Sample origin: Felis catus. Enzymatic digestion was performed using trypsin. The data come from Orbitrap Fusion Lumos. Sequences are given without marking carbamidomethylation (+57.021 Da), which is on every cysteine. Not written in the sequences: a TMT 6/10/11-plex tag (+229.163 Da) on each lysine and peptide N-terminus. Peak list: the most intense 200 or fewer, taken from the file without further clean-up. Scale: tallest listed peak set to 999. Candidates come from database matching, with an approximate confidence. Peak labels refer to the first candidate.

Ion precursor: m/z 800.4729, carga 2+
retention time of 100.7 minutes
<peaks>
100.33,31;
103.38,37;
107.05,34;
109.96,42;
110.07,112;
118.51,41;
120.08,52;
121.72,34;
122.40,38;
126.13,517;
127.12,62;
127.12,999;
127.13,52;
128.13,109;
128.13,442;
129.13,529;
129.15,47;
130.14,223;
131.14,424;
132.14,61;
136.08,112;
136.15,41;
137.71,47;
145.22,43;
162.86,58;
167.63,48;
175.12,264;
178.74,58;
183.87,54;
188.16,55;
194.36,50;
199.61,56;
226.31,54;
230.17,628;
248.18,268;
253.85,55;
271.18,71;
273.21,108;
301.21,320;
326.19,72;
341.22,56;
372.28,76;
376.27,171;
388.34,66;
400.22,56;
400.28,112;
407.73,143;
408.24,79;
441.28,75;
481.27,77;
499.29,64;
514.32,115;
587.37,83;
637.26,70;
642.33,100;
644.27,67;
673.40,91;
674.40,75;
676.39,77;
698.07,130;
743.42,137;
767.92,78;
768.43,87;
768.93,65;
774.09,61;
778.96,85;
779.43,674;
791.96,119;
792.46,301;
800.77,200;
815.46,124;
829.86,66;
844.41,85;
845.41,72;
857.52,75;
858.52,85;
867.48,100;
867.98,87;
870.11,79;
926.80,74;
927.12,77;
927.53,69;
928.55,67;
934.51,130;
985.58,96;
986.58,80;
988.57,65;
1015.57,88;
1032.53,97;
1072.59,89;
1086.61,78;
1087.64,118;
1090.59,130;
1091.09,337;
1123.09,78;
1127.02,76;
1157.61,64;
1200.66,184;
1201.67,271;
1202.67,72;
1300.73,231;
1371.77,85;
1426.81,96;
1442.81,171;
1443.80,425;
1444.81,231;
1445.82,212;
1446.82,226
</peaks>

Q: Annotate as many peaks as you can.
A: 175.12: y1 | 673.40: y7 | 857.52: y9 | 985.58: y10 | 1086.61: y11 | 1200.66: y12 | 301.21: b1 | 400.28: b2 | 514.32: b3 | 743.42: b5 | 927.53: b7 | 271.18: y2-NH3 | 441.28: y4-NH3 | 273.21: a1 | 372.28: a2 | 791.96: precursor-NH3^2+ | 230.17: tag ion | 126.13: reporter | 127.12: reporter | 127.12: reporter | 127.13: reporter | 128.13: reporter | 128.13: reporter | 129.13: reporter | 129.15: reporter | 130.14: reporter | 131.14: reporter | 132.14: reporter isotope | 674.40: y7 isotope | 986.58: y10 isotope | 1201.67: y12 isotope | 1202.67: y12 2nd isotope

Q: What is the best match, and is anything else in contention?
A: AVNTQALSGAGILR
Probability correct: 99%

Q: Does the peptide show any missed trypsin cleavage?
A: No site was missed.

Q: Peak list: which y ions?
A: y1, y7, y9, y10, y11 and y12.

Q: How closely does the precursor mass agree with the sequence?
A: A theoretical m/z of 800.4726 puts the error at +0.3 ppm.

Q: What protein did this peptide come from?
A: Sorting nexin-2 (SNX2, A0ABI7YB64), residues 314 to 327.